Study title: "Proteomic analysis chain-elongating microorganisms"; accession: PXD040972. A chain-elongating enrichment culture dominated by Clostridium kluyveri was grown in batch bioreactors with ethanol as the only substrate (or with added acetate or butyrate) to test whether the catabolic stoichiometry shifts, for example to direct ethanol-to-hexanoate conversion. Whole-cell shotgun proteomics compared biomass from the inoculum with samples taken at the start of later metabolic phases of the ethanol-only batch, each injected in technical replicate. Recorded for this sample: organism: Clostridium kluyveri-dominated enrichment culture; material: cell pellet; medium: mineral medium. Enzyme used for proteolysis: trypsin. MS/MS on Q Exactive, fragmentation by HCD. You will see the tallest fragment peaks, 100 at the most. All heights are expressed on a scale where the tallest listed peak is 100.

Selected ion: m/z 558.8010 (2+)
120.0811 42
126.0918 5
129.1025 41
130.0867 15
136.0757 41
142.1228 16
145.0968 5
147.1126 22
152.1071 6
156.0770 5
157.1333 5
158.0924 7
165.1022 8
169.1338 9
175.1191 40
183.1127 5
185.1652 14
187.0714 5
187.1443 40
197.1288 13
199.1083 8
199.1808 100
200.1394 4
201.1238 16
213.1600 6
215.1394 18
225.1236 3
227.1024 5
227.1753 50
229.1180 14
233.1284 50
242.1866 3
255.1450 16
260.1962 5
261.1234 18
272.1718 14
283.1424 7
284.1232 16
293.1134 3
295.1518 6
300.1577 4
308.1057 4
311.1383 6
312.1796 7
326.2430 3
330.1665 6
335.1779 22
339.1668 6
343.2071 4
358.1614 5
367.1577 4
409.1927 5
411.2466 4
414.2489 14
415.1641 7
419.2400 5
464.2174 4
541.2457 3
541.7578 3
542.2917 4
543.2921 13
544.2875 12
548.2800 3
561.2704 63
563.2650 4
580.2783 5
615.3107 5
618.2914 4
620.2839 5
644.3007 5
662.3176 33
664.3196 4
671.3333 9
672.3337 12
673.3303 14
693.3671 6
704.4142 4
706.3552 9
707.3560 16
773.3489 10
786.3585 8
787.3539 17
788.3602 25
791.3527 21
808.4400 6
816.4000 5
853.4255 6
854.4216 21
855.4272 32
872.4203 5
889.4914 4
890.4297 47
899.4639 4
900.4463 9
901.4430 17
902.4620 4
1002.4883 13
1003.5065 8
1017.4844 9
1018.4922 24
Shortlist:
1. LLVETPEGMK, probability 99%
Modified residues: none
Calculated mass: 1115.5896 Da
Share of listed intensity explained: 37%
Bond coverage: 8 of 9
Measured neutral mass: 1115.587 Da
Order not fixed by the main ion series: G8-M9
Assignments: 129.10 (y1-H2O), 130.09 (y1-NH3), 147.11 (y1), 199.18 (a2), 227.18 (b2), 261.12 (y2-NH3), 284.12 (int. PEG), 326.24 (b3), 330.17 (int. VET), 335.18 (y3), 415.16 (int. PEGM), 464.22 (y4), 561.27 (y5), 644.30 (y6-H2O), 662.32 (y6), 773.35 (y7-H2O), 791.35 (y7), 872.42 (y8-H2O), 890.43 (y8), 1003.51 (y9)